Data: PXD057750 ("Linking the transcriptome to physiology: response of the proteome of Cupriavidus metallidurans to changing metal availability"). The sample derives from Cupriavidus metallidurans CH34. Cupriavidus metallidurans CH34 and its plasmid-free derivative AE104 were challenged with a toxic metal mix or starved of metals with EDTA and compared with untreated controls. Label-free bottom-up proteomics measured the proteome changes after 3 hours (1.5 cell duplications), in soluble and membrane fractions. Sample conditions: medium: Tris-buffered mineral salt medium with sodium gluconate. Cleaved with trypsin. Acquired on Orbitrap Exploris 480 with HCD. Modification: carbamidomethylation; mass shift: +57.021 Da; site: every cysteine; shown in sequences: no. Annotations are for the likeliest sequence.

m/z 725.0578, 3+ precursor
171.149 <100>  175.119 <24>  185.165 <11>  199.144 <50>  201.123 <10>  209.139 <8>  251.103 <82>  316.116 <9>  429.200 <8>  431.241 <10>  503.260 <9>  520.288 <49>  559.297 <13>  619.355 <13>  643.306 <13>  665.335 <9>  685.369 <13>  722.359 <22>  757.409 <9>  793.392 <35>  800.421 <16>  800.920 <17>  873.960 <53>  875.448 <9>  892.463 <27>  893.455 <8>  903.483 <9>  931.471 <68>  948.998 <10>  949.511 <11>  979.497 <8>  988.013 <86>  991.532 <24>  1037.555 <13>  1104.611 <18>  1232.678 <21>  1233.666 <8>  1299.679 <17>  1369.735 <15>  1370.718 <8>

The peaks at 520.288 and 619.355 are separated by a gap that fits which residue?
The gap equals 99.067 and corresponds to valine (V), which has a residue mass of 99.068.

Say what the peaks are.
y(1) = 175.119 | y(4) = 520.288 | y(5) = 619.355 | y(7) = 903.483 | y(11) = 1299.679 | y(14)++ = 800.421 | y(15)++ = 873.960 | y(16)++ = 931.471 | y(17)++ = 988.013 | y(18)++ = 1037.555 | b(2) = 199.144 | b(17)++ = 949.511 | y(4)-NH3 = 503.260 | y(17)-NH3++ = 979.497 | a(2) = 171.149 | y(14)++ isotope = 800.920

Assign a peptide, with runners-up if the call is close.
* VVIDFSGRPGLEFHVPFTR, 0.99